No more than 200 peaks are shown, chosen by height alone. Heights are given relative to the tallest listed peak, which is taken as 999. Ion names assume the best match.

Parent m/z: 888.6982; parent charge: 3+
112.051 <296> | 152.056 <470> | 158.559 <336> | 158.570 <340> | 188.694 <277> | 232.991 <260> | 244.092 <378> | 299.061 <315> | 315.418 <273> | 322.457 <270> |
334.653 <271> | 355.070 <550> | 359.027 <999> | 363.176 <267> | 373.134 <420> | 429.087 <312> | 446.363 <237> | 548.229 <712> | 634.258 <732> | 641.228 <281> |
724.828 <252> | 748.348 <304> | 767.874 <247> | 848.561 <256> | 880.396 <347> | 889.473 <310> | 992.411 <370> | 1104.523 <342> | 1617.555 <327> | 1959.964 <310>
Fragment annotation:
548.229,y4
748.348,y6
992.411,y8
244.092,b2
373.134,b3
First choice: NEEPEIEEEIDESEDETVDEER (0.60)
Neutral mass: 2663.073 Da

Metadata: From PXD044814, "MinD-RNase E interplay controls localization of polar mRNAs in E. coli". The origin of the sample is Escherichia coli. Sample details: strain: chi1488 (minicell-producing); material: minicells (cell poles); extract: anti-GFP pull-down of MS2-GFP-bound RNA, on-bead tryptic digest. Digest: trypsin. Which instrument? Q Exactive Plus. Note that fragments of known charge are reported as if singly charged.